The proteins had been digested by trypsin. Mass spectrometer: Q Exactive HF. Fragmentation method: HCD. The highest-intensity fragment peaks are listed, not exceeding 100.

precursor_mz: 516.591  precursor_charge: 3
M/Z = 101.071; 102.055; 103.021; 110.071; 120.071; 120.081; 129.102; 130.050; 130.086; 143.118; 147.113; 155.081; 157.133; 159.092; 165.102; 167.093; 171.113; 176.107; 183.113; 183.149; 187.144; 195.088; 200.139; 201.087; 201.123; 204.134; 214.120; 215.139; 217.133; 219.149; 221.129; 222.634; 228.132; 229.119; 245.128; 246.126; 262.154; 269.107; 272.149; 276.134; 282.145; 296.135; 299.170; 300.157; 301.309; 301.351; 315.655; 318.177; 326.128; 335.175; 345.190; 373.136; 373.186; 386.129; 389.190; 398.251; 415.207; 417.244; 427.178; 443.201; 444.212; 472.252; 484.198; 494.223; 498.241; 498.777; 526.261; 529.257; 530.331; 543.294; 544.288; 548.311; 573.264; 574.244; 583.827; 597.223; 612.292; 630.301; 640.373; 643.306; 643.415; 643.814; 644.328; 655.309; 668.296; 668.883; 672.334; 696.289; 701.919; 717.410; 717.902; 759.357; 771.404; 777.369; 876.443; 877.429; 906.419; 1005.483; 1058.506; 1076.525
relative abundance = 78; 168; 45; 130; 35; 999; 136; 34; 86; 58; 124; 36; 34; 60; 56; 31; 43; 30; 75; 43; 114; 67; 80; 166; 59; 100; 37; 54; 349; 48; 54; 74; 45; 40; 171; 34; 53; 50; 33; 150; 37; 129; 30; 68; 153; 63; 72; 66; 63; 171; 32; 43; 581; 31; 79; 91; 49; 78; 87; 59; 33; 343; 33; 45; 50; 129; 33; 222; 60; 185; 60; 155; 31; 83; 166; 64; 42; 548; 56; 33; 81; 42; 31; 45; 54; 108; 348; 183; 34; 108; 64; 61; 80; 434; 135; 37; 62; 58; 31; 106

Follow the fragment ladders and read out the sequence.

In neutral form, the 3+ precursor at m/z 516.591 has a mass of 1546.751 Da.

y fragments, read from the C-terminus, starting with one water and one proton (19.018):
y1 147.113: +128.095 = K
y2 204.134: +57.021 = G
y3 335.175: +131.041 = M
y5 529.257: +194.082 = tentatively G + H, order unknown
y6 630.301: +101.044 = T
y7 777.369: +147.068 = F
y8 876.443: +99.074 = V
y9 1005.483: +129.040 = E
What is left from the last y ion to MH+: 542.28 = an unread stretch

Here is the b series, read from the N-terminus and starting from a proton (1.007):
b2 245.128: +244.121 = tentatively F + P, or L/I + M, order unknown
b3 373.186: +128.058 = Q
b4 472.252: +99.066 = V
b5 543.294: +71.042 = A
b6 672.334: +129.040 = E
b7 771.404: +99.070 = V

Sequence with mass gaps: <244.121>QVAEVFT<194.082>MGK.

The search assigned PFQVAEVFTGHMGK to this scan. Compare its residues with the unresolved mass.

244.121 = PF (calculated 244.121)
194.082 = GH (calculated 194.080)
Whole peptide: calculated 1546.760 Da, measured 1546.751.

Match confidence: 99%
Ions assigned: {"y1": 147.113, "y2": 204.134, "y3": 335.175, "y5": 529.257, "y6": 630.301, "y6^2": 315.655, "y7": 777.369, "y7^2": 389.190, "y8": 876.443, "y9": 1005.483, "b2": 245.128, "b3": 373.186, "b4": 472.252, "b5": 543.294, "b6": 672.334, "b7": 771.404, "y1-H2O": 129.102, "y1-NH3": 130.086, "y6-H2O": 612.292, "y7-H2O": 759.357, "y10-H2O": 1058.506, "y12-NH3^2": 643.814, "b5-NH3": 526.261, "b6-NH3": 655.309, "a2": 217.133, "a3": 345.190, "int(VA-CO)": 143.118, "int(GH-CO)": 167.093, "int(VA)": 171.113, "int(GH)": 195.088, "int(QV-CO)": 200.139, "int(AE)": 201.087, "int(EV-CO)": 201.123, "int(QV)": 228.132, "int(EV)": 229.119, "int(HM)": 269.107, "int(FQ)": 276.134, "int(VAE-H2O)": 282.145, "int(TGH)": 296.135, "int(QVA)": 299.170, "int(VAE)": 300.157, "int(GHM)": 326.128, "int(TGHM)": 427.178, "int(FTGH)": 443.201, "immonium Q": 101.071, "immonium E": 102.055, "immonium H": 110.071, "immonium F": 120.081}